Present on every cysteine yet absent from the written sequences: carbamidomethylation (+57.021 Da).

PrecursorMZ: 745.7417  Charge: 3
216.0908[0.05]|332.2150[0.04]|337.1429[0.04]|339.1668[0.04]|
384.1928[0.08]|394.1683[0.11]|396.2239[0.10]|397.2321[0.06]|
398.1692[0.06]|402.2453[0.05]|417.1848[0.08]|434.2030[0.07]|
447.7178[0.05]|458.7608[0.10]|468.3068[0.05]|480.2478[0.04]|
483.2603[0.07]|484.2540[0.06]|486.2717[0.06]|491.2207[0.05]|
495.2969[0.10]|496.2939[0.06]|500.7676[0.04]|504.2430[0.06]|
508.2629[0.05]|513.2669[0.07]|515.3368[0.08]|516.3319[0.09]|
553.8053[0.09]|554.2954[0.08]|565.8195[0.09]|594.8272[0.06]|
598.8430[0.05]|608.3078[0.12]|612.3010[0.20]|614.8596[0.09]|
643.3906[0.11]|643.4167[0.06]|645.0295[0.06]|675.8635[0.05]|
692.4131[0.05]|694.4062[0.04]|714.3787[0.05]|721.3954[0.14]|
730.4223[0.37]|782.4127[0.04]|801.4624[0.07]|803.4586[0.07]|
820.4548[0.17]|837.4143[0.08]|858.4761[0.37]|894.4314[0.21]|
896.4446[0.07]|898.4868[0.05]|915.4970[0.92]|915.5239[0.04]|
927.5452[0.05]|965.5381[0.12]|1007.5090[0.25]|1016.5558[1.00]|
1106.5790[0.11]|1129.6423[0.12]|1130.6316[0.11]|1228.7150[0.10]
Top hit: ASGAPVEPGAGIVLTGGASQLAGVR
Assignment confidence: firm, 99%
Not ruled out: none found
Modifications: none | Calculated mass: 2234.2019 Da | Mass error: +0.6 ppm | Protein: Cell division protein FtsA (ftsA, A0A0H3C9K0) | Neutral mass: 2234.203 Da
Peak labels:
384.1928	b_5
396.2239	int PGAGI
402.2453	y_4
480.2478	int PVEPG
483.2603	b_6
495.2969	int PGAGIV
515.3368	y_5
612.3010	b_7
614.8596	y_13^2+
643.3906	y_6
730.4223	y_7
801.4624	y_8
803.4586	y_18-H2O^2+
837.4143	b_10
858.4761	y_9
894.4314	b_11
898.4868	y_10-NH3
915.4970	y_10
1007.5090	b_12
1016.5558	y_11
1106.5790	b_13
1129.6423	y_12
1228.7150	y_13

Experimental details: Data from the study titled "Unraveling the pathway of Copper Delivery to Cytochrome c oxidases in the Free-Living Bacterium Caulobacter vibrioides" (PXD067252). Organism: Caulobacter vibrioides NA1000. Sample details: strain: NA1000; material: whole cells. Proteins were subjected to digestion with trypsin. Measured on timsTOF Pro.